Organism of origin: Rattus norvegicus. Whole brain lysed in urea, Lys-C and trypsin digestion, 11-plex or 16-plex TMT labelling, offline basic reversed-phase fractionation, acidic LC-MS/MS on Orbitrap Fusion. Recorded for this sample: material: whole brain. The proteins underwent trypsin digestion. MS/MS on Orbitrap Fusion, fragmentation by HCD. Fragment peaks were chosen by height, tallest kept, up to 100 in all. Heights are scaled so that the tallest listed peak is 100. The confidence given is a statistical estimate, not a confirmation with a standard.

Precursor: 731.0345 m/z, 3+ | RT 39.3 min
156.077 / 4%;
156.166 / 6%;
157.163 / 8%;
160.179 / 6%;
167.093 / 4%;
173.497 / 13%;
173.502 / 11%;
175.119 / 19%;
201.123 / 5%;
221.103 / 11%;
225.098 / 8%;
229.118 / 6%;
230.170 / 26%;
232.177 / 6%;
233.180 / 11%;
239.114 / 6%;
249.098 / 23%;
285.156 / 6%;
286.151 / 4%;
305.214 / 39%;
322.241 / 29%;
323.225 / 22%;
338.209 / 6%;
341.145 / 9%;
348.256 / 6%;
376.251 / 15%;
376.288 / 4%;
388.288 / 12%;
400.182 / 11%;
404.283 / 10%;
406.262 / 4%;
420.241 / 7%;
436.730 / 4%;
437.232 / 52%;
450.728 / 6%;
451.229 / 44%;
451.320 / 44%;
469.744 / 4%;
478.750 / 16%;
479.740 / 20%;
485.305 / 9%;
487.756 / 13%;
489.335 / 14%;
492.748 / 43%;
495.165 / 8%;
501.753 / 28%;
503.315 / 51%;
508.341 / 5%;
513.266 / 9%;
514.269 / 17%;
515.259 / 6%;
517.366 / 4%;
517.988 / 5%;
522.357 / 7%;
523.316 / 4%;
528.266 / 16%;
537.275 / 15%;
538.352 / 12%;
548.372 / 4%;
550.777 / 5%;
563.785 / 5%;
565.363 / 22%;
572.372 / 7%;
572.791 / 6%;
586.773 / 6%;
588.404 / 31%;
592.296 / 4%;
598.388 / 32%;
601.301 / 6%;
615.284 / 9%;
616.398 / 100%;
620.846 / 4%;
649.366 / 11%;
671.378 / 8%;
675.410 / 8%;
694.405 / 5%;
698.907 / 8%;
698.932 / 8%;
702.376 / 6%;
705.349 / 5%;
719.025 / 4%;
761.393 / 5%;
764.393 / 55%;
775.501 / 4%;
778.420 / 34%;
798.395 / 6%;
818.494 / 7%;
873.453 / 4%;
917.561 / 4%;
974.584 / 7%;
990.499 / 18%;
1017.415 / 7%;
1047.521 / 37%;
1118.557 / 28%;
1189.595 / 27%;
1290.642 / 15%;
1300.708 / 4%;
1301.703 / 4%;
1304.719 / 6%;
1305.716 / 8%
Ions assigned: 175.119 y1, 537.275 y4, 778.420 y6, 990.499 y8, 1047.521 y9, 1118.557 y10, 1189.595 y11, 1290.642 y12, 376.251 b1, 489.335 b2, 649.366 b3, 764.393 b4, 451.229 b5^2, 501.753 b6^2, 572.791 b8^2, 601.301 b9^2, 286.151 y2-NH3, 761.393 y6-NH3, 515.259 y9-H2O^2, 550.777 y10-H2O^2, 705.349 y13-H2O^2, 492.748 b6-H2O^2, 528.266 b7-H2O^2, 563.785 b8-H2O^2, 592.296 b9-H2O^2, 348.256 a1, 341.145 internal PDQ, 305.214 tag ion
Match: [+304.2071]-ALC[+57.0215]DHTAAGPDQLSFQR - firm, 99%
Modified residues: a TMTpro tag on the N-terminus and carbamidomethylation on C3 | Chemical formula: C87[13C]7H148N26[15N]2O30S | Calculated monoisotopic mass: 2190.0812 Da | Share of listed intensity explained: 37% | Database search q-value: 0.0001 | Stretches of unproven order: P10-D11, Q12-L13, S14-Q16